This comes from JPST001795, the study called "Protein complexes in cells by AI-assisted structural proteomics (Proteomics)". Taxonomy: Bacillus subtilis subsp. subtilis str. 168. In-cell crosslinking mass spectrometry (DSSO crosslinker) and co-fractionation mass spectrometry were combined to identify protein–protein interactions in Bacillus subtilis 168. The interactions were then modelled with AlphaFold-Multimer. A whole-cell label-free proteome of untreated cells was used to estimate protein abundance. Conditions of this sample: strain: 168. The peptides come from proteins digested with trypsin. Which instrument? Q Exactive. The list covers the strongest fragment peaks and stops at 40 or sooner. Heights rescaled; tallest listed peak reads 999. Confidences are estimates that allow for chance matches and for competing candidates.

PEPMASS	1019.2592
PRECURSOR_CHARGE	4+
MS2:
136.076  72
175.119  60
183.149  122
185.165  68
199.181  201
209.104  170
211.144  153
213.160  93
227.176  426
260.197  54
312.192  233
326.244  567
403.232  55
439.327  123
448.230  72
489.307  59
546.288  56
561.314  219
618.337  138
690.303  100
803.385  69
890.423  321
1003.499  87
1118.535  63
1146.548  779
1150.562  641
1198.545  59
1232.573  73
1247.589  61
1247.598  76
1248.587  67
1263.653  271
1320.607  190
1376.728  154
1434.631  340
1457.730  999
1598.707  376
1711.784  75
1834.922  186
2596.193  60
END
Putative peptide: HAPAAIGPYSQGIIVNNMFYSSGQIPLTPSGEMVNGDIK
Match probability: 0.90
PTMs: none
Chemical formula: C181H281N47O56S2
Monoisotopic mass: 4073.0027 Da
Precursor mass error: +1.2 ppm
Bonds covered: 13 of 38
Protein's organism: Bacillus subtilis
Measured neutral mass: 4073.008 Da
Residues whose order the peaks leave open: H1-A2, P3-A5, P8-G12, V15-M18, F19-I25, P26-L27, P29-V34, N35-D37, I38-K39
Marked peaks: 136.076 Imm-Y, 183.149 int(IP-CO), 185.165 int(IV-CO), 199.181 int(II-CO), 209.104 b2, 211.144 int(IP), 213.160 int(IV), 227.176 int(II), 260.197 y2, 312.192 int(PLT), 326.244 int(IIV), 448.230 b5, 546.288 y5, 561.314 b6, 618.337 b7, 1146.548 y11, 1150.562 b12, 1247.598 y12, 1263.653 b13, 1376.728 b14, 1457.730 y14, 1834.922 b18